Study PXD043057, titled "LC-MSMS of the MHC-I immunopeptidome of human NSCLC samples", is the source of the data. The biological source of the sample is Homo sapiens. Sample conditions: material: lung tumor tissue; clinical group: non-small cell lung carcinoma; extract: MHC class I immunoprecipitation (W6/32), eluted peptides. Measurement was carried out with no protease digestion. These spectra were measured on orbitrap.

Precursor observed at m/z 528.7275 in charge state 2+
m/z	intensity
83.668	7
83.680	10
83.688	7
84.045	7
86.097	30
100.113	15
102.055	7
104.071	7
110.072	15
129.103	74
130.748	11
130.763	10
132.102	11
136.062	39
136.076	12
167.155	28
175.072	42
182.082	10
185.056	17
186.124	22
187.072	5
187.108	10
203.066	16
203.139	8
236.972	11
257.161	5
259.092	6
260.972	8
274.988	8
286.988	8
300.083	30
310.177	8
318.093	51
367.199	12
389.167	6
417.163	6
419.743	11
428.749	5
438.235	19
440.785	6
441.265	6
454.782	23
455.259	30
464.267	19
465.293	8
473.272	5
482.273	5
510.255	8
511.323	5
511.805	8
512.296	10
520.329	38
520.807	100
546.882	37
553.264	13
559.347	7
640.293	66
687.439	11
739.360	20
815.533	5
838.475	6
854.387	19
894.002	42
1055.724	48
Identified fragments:
- immonium Y, 136.076
- a2, 175.072
- y1, 182.082
- b2-H2O, 185.056
- b2, 203.066
- int. AGK, 257.161
- b3-H2O, 300.083
- y2, 310.177
- b3, 318.093
- y3, 367.199
- a4, 389.167
- b4, 417.163
- y4, 438.235
- y5, 553.264
- y6, 640.293
- y7, 739.360
- y8, 854.387
Putative IDs:
1) DSDVSDAGKY	99%
Modified residues: none
Chemical formula: C43H65N11O20
Cleavages seen: 8 of 9
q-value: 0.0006
Protein match: Leucine-rich repeats and immunoglobulin-like domains protein 3 (LRIG3, Q6UXM1)
Protein's organism: Homo sapiens
Measured neutral mass: 1055.440 Da